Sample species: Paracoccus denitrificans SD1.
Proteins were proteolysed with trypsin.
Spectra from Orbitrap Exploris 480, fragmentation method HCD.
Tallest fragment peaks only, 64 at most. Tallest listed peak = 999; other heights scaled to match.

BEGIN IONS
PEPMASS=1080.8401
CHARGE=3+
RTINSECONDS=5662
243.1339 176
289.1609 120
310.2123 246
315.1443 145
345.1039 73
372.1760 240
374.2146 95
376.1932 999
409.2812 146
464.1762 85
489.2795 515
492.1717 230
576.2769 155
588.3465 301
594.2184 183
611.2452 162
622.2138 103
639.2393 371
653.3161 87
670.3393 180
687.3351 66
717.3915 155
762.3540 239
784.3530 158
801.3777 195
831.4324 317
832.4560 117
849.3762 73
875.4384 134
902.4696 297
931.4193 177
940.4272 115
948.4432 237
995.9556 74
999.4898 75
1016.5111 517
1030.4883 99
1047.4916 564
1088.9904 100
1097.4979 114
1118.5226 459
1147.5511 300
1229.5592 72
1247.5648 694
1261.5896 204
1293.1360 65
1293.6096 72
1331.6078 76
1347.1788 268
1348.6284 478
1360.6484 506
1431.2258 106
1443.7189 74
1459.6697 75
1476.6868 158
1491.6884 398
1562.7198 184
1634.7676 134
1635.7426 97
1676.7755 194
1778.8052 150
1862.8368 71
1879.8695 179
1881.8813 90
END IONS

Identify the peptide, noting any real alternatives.
1) FDDNFPLVVWQTGSGTQSNMNANEVISNR | 0.99

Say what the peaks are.
* 376.1932 = y(3)+
* 1016.5111 = y(9)+
* 489.2795 = y(4)+
* 1348.6284 = y(12)+
* 639.2393 = b(5)+
* 831.4324 = y(7)+
* 588.3465 = y(5)+
* 1147.5511 = y(10)+
* 902.4696 = y(8)+
* 310.2123 = int PLV
* 948.4432 = b(8)+
* 492.1717 = b(4)+
* 1261.5896 = y(11)+
* 1879.8695 = y(18)+
* 931.4193 = b(8)-NH3+
* 611.2452 = a(5)+
* 1476.6868 = y(13)+
* 717.3915 = y(6)+
* 1778.8052 = y(17)+
* 409.2812 = int PLVV
* 315.1443 = int WQ
* 1634.7676 = y(15)+
* 289.1609 = y(2)+
* 940.4272 = y(18)++
* 1097.4979 = y(20)++
* 622.2138 = b(5)-NH3+
* 1088.9904 = y(20)-NH3++
* 1030.4883 = b(9)-NH3+
* 464.1762 = a(4)+
* 1331.6078 = y(12)-NH3+
* 1459.6697 = y(13)-NH3+
* 999.4898 = y(9)-NH3+
* 995.9556 = y(19)-NH3++
* 849.3762 = b(7)+
* 345.1039 = int DDN
* 1862.8368 = y(18)-NH3+
* 1293.1360 = y(24)-NH3++

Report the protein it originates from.
Fumarate hydratase class II (fumC, A1B3A9), residues 86 to 114.